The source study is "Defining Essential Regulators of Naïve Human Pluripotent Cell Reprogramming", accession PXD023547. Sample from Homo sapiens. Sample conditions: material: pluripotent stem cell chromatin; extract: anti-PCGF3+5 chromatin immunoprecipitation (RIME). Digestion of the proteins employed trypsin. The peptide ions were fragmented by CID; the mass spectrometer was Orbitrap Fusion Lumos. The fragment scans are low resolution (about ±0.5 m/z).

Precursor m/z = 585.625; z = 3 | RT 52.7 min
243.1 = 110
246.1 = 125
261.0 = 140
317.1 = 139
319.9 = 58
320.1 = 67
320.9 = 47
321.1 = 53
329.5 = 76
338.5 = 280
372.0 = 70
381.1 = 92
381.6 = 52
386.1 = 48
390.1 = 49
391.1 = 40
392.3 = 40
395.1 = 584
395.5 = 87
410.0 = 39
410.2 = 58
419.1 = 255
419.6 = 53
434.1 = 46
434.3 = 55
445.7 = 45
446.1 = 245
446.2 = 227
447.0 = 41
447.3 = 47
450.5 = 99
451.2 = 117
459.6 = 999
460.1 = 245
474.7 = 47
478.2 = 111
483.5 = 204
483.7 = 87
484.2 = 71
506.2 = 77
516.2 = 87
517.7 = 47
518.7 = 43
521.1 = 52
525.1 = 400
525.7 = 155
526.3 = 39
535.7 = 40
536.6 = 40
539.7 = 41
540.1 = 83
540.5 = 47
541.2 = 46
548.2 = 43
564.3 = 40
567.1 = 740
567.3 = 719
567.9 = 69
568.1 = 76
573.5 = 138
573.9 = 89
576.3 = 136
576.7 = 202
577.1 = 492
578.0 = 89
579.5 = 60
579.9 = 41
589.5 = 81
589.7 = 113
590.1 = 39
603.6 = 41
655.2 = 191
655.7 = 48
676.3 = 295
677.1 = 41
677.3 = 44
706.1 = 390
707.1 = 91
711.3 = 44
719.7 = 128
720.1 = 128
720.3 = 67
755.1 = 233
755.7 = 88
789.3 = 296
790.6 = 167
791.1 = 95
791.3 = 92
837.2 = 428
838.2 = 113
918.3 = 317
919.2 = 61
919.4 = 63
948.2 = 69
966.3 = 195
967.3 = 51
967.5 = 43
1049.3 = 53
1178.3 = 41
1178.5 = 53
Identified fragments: 246.1 is y2, 317.1 is y3, 446.1 is y4, 577.1 is y5, 706.1 is y6, 837.2 is y7, 419.1 is y7^2, 966.3 is y8, 483.5 is y8^2, 540.1 is y9^2, 434.1 is b1, 676.3 is b2, 338.5 is b2^2, 789.3 is b3, 395.1 is b3^2, 918.3 is b4, 459.6 is b4^2, 525.1 is b5^2, 1178.5 is b6, 589.7 is b6^2, 655.2 is b7^2, 720.1 is b8^2, 755.1 is b9^2, 790.6 is b10^2, 516.2 is b5-H2O^2, 578.0 is y5+i, 677.1 is b2+i, 707.1 is y6+i, 838.2 is y7+i, 919.2 is b4+i, 967.3 is y8+i
Possible identities: {"(+304.21)-EK(+114.03)LEMEMEAAR": "highly likely"}
Elemental formula: C67[13C]7H124N16[15N]2O26S2; From protein: Non-POU domain-containing octamer-binding protein (NONO, Q15233); Precursor neutral mass: 1753.853 Da; Order taken from the database: none